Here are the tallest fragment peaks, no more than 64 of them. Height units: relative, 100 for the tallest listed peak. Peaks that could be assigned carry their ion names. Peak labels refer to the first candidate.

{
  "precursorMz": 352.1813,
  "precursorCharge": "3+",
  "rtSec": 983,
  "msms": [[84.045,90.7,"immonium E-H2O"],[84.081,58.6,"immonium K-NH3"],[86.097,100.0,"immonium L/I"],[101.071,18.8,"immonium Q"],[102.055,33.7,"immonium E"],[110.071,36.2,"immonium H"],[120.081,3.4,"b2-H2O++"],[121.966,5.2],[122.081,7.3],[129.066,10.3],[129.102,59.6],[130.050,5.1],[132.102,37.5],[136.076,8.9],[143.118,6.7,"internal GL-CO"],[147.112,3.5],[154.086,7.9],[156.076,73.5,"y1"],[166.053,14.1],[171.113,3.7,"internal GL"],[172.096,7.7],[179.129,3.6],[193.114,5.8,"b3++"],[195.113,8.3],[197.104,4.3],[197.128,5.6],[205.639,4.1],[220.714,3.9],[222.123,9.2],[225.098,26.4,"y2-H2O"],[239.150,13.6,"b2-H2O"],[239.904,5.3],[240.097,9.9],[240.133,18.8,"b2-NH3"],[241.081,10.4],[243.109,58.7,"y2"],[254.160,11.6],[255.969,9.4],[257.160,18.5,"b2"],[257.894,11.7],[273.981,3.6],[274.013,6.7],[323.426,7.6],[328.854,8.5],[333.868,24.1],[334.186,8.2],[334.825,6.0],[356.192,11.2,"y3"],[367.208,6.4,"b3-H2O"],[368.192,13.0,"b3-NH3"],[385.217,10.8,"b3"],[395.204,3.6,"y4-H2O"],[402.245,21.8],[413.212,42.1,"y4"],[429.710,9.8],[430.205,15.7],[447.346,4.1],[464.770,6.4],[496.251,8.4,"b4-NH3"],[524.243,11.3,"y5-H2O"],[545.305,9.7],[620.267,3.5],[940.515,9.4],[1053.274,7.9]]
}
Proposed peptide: KQQQEGLSH
Probability: 99%
Other possibilities: none found
Modifications: none | Monoisotopic mass: 1053.5203 Da | Precursor mass error: +1.7 ppm | Share of listed intensity explained: 62% | Cleavages seen: 6 of 8 | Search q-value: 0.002 | From protein: Nucleoporin p54 (NUP54, Q7Z3B4) | Taxon: Homo sapiens

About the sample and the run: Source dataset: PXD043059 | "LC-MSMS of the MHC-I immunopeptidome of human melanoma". Sample organism: Homo sapiens. Sample conditions: extract: MHC class I immunoprecipitated peptides. Sample preparation did not include digestion with a protease. Instrument | orbitrap.